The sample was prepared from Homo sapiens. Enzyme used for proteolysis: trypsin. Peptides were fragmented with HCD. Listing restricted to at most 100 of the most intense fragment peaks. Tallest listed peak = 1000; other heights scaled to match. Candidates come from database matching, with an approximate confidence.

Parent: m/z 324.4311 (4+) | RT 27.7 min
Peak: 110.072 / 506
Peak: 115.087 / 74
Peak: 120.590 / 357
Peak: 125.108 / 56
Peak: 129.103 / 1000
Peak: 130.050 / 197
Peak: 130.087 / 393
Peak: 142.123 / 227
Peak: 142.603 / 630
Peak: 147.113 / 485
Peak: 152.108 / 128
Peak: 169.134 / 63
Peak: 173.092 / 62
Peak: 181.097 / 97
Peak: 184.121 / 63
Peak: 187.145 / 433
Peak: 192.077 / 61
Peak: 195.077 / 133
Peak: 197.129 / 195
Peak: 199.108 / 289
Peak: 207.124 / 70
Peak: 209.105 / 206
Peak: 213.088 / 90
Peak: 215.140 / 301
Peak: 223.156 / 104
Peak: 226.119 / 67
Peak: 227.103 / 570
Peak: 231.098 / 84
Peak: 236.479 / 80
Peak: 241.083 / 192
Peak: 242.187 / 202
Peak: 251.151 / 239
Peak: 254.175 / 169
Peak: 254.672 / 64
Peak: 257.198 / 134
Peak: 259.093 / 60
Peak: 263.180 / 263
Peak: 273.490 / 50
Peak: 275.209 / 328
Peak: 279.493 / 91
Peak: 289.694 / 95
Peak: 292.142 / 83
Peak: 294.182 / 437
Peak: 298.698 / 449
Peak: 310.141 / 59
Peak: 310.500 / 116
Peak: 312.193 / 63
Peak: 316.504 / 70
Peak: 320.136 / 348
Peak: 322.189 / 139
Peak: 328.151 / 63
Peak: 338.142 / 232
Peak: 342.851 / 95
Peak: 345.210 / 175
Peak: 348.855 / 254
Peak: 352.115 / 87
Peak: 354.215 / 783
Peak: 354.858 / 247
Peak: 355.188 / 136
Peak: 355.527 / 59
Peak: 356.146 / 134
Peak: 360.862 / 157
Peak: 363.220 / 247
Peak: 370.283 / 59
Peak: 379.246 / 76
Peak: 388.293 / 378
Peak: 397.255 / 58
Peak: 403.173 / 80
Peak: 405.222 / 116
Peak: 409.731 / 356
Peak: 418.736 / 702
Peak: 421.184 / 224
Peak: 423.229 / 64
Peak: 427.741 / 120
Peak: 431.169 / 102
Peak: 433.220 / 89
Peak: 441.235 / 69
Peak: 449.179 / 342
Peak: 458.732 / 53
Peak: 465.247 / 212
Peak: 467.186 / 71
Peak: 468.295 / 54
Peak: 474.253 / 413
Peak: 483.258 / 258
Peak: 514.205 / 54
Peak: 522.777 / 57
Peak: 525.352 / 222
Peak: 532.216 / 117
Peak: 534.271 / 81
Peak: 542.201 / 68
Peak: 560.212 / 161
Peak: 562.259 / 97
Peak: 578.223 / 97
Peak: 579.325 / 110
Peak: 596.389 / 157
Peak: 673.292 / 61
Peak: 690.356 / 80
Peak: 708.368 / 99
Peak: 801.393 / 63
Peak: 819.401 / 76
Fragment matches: y_1 +K = 147.113, y_2 +K = 275.209, y_3 +L = 388.293, y_4 +H = 525.352, y_4^2 = 263.180, y_5 +A = 596.389, y_5^2 = 298.698, y_6^2 +E = 363.220, y_7^2 +E = 427.741, y_9^3 +PE = 360.862, b_2 +LT = 215.140, b_3 +P = 312.193, b_4 +E = 441.235, y_1-18 = 129.103, y_1-17 = 130.087, y_2-18 = 257.198, y_3-18 = 370.283, y_6-18^2 = 354.215, y_7-18^2 = 418.736, y_8-18^2 = 483.258, b_2-18 = 197.129, b_3-18 = 294.182, b_4-18 = 423.229, a_2 = 187.145, internal-TPE-18 = 310.141, internal-AHL = 322.189, internal-TPE = 328.151, internal-PEE = 356.146, internal-HLK = 379.246, imm. H = 110.072
Assignment: LTPEEEAHLKK
Est. probability: 0.99
Molecular formula: C57H95N15O19
Precursor mass error: +1.9 ppm
Explained intensity: 46%
Protein match: L-lactate dehydrogenase A-like 6B (LDHAL6B, Q9BYZ2)
Order taken from the database: L1-T2